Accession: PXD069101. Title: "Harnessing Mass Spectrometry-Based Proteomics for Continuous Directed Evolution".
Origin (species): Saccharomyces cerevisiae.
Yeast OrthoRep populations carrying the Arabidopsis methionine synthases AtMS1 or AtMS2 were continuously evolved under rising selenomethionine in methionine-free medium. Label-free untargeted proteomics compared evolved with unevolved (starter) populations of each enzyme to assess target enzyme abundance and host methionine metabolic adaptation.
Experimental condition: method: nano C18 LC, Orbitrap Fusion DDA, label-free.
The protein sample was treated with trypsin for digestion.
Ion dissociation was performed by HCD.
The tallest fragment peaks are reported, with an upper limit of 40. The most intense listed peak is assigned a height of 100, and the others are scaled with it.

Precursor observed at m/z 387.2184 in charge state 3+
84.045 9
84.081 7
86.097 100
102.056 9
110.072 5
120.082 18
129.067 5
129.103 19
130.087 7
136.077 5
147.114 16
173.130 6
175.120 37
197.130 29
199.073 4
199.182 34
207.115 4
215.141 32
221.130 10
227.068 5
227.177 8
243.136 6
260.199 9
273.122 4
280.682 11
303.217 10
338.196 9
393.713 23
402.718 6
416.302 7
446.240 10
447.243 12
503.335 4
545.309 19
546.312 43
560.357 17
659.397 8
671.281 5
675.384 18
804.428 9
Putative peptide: ELLEDGSIKR 99%
Modified residues: none
Chemical formula: C49H86N14O18
Error: +7.7 ppm
Share of listed intensity explained: 60%
Cleavages seen: 8 of 9
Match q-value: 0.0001
From protein: D-arabinose dehydrogenase [NAD(P)+] heavy chain (ARA1, P38115)
Protein positions: 83-92
Taxon: Saccharomyces cerevisiae
Observed mass: 1158.633 Da
Order not shown by the fragments: E1-L2
Ions assigned: 84.045 immonium E-H2O, 84.081 immonium K-NH3, 86.097 immonium L/I, 102.056 a1, 175.120 y1, 199.182 internal-LL-CO, 215.141 a2, 227.177 internal-LL, 243.136 b2, 280.682 y5++, 303.217 y2, 338.196 y6++, 393.713 y7-H2O++, 402.718 y7++, 416.302 y3, 503.335 y4, 560.357 y5, 675.384 y6, 804.428 y7